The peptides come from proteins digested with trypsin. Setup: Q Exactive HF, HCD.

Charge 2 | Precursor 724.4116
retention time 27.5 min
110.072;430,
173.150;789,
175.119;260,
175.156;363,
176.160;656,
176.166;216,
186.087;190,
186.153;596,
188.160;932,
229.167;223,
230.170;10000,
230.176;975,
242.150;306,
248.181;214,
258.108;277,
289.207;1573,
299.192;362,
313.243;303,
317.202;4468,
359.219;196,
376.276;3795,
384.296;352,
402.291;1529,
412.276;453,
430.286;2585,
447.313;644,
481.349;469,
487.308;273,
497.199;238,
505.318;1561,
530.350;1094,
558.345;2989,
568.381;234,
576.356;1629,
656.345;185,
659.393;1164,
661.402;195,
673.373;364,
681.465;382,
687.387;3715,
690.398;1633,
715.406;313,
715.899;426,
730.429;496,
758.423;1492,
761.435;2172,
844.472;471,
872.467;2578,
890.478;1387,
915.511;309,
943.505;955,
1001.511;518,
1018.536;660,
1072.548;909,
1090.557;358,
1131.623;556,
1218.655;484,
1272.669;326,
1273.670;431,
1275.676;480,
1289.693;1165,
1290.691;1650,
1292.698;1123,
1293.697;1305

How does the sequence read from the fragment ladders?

For the precursor at m/z 724.4116 in charge state 2+, the neutral mass is 1446.809 Da.

y series, reading in from the C-terminus, initial value water plus a proton (19.018):
y1 376.276: +357.258 = K(+229.16)
y2 505.318: +129.042 = E
y3 576.356: +71.038 = A
y4 690.398: +114.042 = N
y5 761.435: +71.037 = A
y6 890.478: +129.043 = E
y7 1018.536: +128.058 = Q
y8 1131.623: +113.087 = L/I
Step from the last y ion to MH+: 316.19 = S with the terminal +229.16

Starting from a proton (1.007), the b series reads from the N-terminus:
b1 317.202: +316.195 = S with the terminal +229.16
b2 430.286: +113.084 = L/I
b3 558.345: +128.059 = Q
b4 687.387: +129.042 = E
b5 758.423: +71.036 = A
b6 872.467: +114.044 = N
b7 943.505: +71.038 = A
b8 1072.548: +129.043 = E
From the end of the b ladder to the whole peptide (MH+, less water): 357.26 = K(+229.16)

The peptide comes out as (+229.16)-SLQEANAEK(+229.16), calculated mass 1446.808 Da. Telling L from I takes more than these masses.

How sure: firm, 99%
Ions assigned:
* 186.087 = int. AN
* 230.170 = whole tag
* 242.150 = int. LQ
* 258.108 = int. QE
* 289.207 = a1
* 317.202 = b1
* 376.276 = y1
* 402.291 = a2
* 412.276 = b2-18
* 430.286 = b2
* 487.308 = y2-18
* 505.318 = y2
* 530.350 = a3
* 558.345 = b3
* 576.356 = y3
* 659.393 = a4
* 673.373 = y4-17
* 687.387 = b4
* 690.398 = y4
* 715.406 = precursor-18^2
* 715.899 = precursor-17^2
* 730.429 = a5
* 758.423 = b5
* 761.435 = y5
* 844.472 = a6
* 872.467 = b6
* 890.478 = y6
* 915.511 = a7
* 943.505 = b7
* 1001.511 = y7-17
* 1018.536 = y7
* 1072.548 = b8
* 1131.623 = y8